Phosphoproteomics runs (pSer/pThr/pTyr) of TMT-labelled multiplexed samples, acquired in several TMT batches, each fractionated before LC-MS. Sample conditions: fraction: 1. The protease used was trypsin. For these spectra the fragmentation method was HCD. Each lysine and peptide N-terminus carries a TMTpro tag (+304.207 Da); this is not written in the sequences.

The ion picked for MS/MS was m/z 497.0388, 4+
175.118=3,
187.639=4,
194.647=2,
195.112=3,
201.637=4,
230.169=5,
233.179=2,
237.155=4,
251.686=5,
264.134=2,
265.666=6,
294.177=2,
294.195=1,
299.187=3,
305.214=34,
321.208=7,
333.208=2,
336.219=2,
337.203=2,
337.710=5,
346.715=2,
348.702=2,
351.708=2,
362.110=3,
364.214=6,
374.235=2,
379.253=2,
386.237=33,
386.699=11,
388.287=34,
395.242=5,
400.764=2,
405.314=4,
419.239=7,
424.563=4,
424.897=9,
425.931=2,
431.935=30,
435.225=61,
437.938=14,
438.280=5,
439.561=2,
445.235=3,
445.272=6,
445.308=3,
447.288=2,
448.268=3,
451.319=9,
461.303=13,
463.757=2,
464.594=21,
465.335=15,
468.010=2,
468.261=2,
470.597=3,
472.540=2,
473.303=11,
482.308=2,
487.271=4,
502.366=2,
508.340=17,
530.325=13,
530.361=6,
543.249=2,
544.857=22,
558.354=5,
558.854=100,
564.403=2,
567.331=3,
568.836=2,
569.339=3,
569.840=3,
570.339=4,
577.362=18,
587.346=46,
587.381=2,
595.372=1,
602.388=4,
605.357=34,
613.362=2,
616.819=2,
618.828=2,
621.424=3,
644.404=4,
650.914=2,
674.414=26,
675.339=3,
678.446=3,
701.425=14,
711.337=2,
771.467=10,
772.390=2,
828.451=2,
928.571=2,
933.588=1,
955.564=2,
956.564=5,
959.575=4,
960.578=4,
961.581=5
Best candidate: PAGGPKPPS[Phospho]GK - confident, 99%
PTMs: phosphorylation on S9
Matched intensity: 52%
Bonds covered: 8 of 10
Observed mass: 1984.126 Da
Residues the ladder does not order: P1-A2, P5-K6
Peak annotations: 451.319 y1, 508.340 y2, 675.339 y3, 772.390 y4, 386.699 y4(2+), 435.225 y5(2+), 473.303 b2, 530.325 b3, 587.346 b4, 558.854 b6(2+), 577.362 y3-H3PO4, 674.414 y4-H3PO4, 337.710 y4-H3PO4(2+), 771.467 y5-H3PO4, 386.237 y5-H3PO4(2+), 602.388 y6-H3PO4(2+), 650.914 y7-H3PO4(2+), 569.339 b4-H2O, 445.308 a2, 195.112 int(PP), 362.110 int(PPS[Phospho]), 502.366 int(PK-CO), 530.361 int(PK), 587.381 int(GPK), 644.404 int(GGPK), 305.214 cleaved tag